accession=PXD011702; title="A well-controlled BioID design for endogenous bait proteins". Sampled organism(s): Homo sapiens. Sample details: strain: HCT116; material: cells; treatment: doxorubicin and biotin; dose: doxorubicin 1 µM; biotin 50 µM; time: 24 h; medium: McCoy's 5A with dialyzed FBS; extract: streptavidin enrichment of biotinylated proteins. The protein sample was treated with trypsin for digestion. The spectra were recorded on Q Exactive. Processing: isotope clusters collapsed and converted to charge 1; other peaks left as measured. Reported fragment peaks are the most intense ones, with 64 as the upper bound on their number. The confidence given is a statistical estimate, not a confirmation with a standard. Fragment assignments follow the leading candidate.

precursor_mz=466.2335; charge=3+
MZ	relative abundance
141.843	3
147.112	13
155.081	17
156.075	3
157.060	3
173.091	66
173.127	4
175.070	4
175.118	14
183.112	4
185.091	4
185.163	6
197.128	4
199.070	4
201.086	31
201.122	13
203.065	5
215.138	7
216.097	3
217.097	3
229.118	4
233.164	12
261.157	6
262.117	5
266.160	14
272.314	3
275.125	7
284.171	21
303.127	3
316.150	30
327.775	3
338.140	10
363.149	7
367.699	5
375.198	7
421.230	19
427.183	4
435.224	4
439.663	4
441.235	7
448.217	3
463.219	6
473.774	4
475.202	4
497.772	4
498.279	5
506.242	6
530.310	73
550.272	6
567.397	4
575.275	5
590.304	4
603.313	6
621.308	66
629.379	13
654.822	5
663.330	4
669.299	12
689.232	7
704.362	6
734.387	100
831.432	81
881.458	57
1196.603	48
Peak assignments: 147.112 y1 +K, 284.171 y2 +H, 421.230 y3 +H, 550.272 y4 +E, 621.308 y5 +A, 734.387 y6 +L, 367.699 y6 2+, 881.458 y7 +F, 441.235 y7 2+, 497.772 y8 2+ +L, 1196.603 y10 +SD, 663.330 y11 2+ +E, 201.086 b2 +AE, 266.160 y2-H2O, 173.091 a2, 175.070 int SD-CO, 201.122 int DL-CO, 203.065 int SD, 229.118 int DL, 233.164 int LF-CO, 261.157 int LF, 275.125 int HH, 316.150 int SDL, 463.219 int SDLF, 475.202 int AEHH
Likeliest peptide: AESDLFLAEHHK, confident, 99%
PTMs: none | Molecular formula: C62H93N17O20 | Theoretical neutral mass: 1395.6783 Da | Error: +0.3 ppm | Explained intensity: 60% | Bonds covered: 10 of 11 | Protein: Lipopolysaccharide-responsive and beige-like anchor protein (LRBA, P50851) | Protein's organism: Homo sapiens | Order taken from the database: S3-D4